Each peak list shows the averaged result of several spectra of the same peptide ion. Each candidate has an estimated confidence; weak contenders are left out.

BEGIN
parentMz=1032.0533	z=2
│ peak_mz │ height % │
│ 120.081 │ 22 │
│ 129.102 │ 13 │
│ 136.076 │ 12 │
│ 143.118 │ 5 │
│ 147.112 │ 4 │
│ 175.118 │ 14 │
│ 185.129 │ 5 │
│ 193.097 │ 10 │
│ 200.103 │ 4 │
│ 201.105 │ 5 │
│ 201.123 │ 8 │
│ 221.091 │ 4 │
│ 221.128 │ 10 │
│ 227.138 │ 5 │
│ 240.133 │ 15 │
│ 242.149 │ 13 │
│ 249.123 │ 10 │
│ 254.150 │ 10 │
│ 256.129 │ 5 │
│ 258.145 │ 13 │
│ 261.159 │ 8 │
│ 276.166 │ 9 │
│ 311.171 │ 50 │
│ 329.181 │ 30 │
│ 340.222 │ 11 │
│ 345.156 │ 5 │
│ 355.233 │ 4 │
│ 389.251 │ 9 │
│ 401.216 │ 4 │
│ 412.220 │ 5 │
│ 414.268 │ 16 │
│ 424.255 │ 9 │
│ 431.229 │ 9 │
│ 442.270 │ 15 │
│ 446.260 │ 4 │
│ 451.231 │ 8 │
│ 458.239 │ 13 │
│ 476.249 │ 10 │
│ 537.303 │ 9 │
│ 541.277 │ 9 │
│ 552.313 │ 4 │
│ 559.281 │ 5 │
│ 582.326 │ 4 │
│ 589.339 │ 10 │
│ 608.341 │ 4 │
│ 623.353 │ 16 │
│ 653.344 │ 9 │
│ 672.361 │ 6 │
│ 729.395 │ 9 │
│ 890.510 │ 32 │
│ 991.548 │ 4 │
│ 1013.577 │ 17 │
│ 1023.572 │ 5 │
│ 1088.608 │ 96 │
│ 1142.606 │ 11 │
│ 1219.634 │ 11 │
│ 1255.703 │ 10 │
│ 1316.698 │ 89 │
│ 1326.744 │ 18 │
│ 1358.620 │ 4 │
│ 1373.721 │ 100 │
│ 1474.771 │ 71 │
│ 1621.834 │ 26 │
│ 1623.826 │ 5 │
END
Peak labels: 175.118 -> y1; 276.166 -> y2; 389.251 -> y3; 552.313 -> y4; 623.353 -> y5; 890.510 -> y8; 991.548 -> y9; 1088.608 -> y10; 1219.634 -> y11; 1316.698 -> y12; 1373.721 -> y13; 1474.771 -> y14; 1621.834 -> y15; 258.145 -> b3; 329.181 -> b4; 442.270 -> b5; 589.339 -> b6; 240.133 -> b3-H2O; 311.171 -> b4-H2O; 424.255 -> b5-H2O; 672.361 -> b7-H2O; 729.395 -> b8-H2O; 143.118 -> a2; 414.268 -> a5; 185.129 -> internal AL; 201.123 -> internal LS; 221.128 -> internal FT-CO; 242.149 -> internal AVA; 249.123 -> internal FT; 256.129 -> internal TGP; 261.159 -> internal LF; 537.303 -> internal PTPAVA; 120.081 -> Imm-F; 136.076 -> Imm-Y
Candidate: GLSALFTGPMPTPAVAYLTR
Probability correct: 99%
Matched intensity: 77% | Cleavages seen: 15 of 19

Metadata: Sample: Escherichia coli. Frag. method: HCD.